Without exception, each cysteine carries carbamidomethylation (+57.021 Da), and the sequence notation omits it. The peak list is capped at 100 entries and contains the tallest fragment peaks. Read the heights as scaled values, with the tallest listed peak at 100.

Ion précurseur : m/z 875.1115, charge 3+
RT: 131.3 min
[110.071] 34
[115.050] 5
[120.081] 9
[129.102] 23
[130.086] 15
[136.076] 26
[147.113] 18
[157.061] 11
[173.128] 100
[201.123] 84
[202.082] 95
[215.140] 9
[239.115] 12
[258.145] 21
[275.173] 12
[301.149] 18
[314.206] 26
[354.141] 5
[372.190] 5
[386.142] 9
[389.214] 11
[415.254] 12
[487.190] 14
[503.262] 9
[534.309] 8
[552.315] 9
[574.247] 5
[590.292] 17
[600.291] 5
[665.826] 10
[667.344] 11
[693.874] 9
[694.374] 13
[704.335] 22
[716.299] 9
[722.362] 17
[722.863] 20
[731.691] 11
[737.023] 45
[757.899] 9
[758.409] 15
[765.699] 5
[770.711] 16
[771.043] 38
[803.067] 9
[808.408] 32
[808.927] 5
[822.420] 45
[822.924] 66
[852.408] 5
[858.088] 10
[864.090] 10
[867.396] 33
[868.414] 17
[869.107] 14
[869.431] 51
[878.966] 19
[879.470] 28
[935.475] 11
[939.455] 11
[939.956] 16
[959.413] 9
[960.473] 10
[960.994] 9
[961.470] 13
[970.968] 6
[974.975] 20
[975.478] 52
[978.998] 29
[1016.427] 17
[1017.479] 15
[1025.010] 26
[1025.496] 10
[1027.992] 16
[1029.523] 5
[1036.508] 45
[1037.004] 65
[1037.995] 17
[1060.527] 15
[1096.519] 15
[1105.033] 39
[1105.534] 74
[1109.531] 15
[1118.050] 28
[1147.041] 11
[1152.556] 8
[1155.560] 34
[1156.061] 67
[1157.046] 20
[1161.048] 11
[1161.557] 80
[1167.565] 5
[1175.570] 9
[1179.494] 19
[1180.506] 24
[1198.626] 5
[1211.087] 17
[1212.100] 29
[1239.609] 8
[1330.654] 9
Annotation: 110.071 is imm. H; 129.102 is y1-H2O; 130.086 is y1-NH3; 136.076 is imm. Y; 147.113 is y1; 173.128 is a2; 201.123 is b2; 202.082 is internal NS; 215.140 is internal LT; 239.115 is internal TH; 258.145 is y2-NH3; 275.173 is y2; 314.206 is b3; 354.141 is internal THD; 372.190 is y3-NH3; 389.214 is y3; 415.254 is b4; 503.262 is y4; 534.309 is b5-H2O; 552.315 is b5; 590.292 is y5; 667.344 is b6; 693.874 is b12^2; 694.374 is b12^2+i; 704.335 is y6; 757.899 is b13^2; 770.711 is y19^3; 771.043 is y19^3+i; 808.408 is y20^3; 822.420 is b14^2; 822.924 is b14^2+i; 867.396 is y7; 869.107 is prec-H2O^3; 869.431 is prec-NH3^3; 878.966 is b15^2; 879.470 is b15^2+i; 935.475 is y15^2; 978.998 is y16^2; 1027.992 is y17-NH3^2; 1036.508 is y17^2; 1037.004 is y17^2+i; 1096.519 is y18-NH3^2; 1105.033 is y18^2; 1105.534 is y18^2+i; 1109.531 is y9; 1118.050 is b19^2; 1147.041 is y19-NH3^2; 1155.560 is y19^2; 1156.061 is y19^2+i; 1212.100 is y20^2
Match: SILTHDSSIRYLQEIYNSNNQK, firm, 99%
Modifications: none
Calculated monoisotopic mass: 2622.3038 Da
Mass error: +3.4 ppm
Matched intensity: 66%
Bond coverage: 16 of 21
Taxon: Homo sapiens
Neutral mass: 2622.313 Da

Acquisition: Sample origin: Homo sapiens. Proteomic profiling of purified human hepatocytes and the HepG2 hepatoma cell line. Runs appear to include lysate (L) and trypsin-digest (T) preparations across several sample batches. Sample details: method: Q Exactive, LC-MS/MS. Ions fragmented via HCD.